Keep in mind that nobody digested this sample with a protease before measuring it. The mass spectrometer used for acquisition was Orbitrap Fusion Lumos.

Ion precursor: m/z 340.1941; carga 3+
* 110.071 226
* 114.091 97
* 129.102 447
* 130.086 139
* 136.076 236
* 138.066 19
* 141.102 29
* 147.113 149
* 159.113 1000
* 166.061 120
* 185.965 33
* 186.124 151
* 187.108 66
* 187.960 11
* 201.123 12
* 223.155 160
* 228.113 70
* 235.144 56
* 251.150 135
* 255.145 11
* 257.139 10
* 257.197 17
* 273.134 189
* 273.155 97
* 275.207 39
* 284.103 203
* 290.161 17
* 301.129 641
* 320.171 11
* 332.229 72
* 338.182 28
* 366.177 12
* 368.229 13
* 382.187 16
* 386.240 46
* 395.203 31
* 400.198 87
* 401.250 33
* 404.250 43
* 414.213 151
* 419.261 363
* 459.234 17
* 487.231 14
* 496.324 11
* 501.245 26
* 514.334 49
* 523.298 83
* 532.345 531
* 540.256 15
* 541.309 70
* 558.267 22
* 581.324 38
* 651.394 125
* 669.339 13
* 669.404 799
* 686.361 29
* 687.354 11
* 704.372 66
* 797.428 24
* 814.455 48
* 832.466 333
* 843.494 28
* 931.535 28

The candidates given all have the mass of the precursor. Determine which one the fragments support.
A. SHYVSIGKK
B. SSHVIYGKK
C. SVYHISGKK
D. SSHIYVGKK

The answer is SVYHISGKK, option C. The number of matched b and y ions is 7 for A, 5 for B, 10 for C and 5 for D.

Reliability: 0.99
Labelled peaks: a2 = 159.113, y6 = 669.404, int. YH = 301.129, y5 = 532.345, y1-H2O = 129.102, y4 = 419.261, y7 = 832.466, imm(Y) = 136.076, imm(H) = 110.071, int. YH-CO = 273.134, int. HI-CO = 223.155, int. YHI = 414.213, int. GK = 186.124, y1 = 147.113, y1-NH3 = 130.086, int. HI = 251.150, y6-H2O = 651.394, int. SGK = 273.155, int. VYH = 400.198, y3 = 332.229, b2 = 187.108, y5-H2O = 514.334, y7-H2O = 814.455, int. ISGK = 386.240, y2 = 275.207, y4-H2O = 401.250, int. HISG = 395.203, int. HIS = 338.182, y8 = 931.535, int. YHIS = 501.245, y2-H2O = 257.197, a4 = 459.234, b4 = 487.231, b6-H2O = 669.339, int. IS = 201.123, int. SGK-H2O = 255.145, int. HIS-H2O = 320.171